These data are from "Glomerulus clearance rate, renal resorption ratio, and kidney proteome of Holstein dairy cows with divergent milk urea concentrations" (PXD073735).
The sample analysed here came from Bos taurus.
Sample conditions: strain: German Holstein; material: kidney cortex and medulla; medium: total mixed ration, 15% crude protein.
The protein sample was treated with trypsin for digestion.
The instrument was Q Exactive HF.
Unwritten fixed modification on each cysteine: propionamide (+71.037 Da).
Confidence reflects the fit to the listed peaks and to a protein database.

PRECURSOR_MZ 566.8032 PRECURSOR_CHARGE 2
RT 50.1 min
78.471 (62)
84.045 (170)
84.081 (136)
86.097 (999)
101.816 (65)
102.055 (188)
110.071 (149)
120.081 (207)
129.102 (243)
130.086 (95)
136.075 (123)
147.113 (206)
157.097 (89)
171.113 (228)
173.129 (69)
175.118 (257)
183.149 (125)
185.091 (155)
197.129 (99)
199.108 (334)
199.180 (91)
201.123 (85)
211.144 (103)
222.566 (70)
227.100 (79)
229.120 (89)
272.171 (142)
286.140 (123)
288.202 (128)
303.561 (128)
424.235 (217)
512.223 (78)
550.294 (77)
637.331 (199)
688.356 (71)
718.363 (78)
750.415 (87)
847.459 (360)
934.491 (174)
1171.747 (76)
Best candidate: TPSPLSYVP[Oxidation]R
Estimated probability: 30%
Measured neutral mass: 1131.592 Da
Ion assignments:
Imm-L/I	86.097
Imm-Y	136.075
int. PS-CO	157.097
a2	171.113
int. LS-CO	173.129
y1	175.118
int. PL-CO	183.149
int. PS	185.091
b2	199.108
int. LS	201.123
int. PL	211.144
b3	286.140
y7++	424.235
y4	550.294
y5	637.331
y6	750.415
y7	847.459
y8	934.491